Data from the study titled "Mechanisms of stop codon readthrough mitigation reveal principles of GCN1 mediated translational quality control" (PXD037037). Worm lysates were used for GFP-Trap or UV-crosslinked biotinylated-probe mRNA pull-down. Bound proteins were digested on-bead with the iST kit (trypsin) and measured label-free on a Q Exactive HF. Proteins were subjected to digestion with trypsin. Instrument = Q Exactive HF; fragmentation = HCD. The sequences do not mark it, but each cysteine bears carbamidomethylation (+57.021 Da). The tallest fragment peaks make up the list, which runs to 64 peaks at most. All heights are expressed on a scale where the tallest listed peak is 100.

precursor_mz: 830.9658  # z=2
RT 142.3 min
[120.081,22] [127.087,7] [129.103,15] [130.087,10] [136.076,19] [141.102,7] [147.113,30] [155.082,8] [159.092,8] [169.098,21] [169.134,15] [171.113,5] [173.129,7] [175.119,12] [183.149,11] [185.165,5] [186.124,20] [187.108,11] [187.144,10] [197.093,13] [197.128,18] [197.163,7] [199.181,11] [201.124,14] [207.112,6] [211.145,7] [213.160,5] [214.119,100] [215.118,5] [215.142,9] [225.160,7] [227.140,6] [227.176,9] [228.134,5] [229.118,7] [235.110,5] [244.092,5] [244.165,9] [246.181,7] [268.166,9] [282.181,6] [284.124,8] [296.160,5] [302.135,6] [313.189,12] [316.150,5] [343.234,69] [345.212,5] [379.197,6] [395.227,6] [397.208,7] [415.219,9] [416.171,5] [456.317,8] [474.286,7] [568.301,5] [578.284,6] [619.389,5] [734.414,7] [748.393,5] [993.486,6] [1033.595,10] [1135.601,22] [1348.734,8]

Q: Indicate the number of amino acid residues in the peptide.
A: Residue count: 15.

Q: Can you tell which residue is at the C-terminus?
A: That is lysine (K).

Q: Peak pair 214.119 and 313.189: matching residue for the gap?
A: The gap equals 99.070 and corresponds to valine (V), which has a residue mass of 99.068.

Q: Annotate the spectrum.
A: 147.113 is y(1), 246.181 is y(2), 343.234 is y(3), 456.317 is y(4), 619.389 is y(5), 734.414 is y(6), 1033.595 is y(9), 1348.734 is y(12), 214.119 is b(2), 313.189 is b(3), 129.103 is y(1)-H2O, 130.087 is y(1)-NH3, 197.093 is b(2)-NH3, 296.160 is b(3)-NH3, 186.124 is a(2), 169.098 is int(VS-H2O), 169.134 is int(PV-CO), 173.129 is int(IS-CO), 183.149 is int(IP-CO), 185.165 is int(LV-CO), 187.108 is int(VS), 197.128 is int(PV), 201.124 is int(IS), 211.145 is int(IP), 213.160 is int(LV), 229.118 is int(DI), 284.124 is int(VSD-H2O), 302.135 is int(VSD), 316.150 is int(SDI), 415.219 is int(VSDI), 136.076 is imm. Y

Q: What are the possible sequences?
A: VNVSDISLVDYIPVK
Match confidence: confident, 99%

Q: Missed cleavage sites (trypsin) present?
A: Count: 0.

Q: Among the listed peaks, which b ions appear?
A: b2 and b3.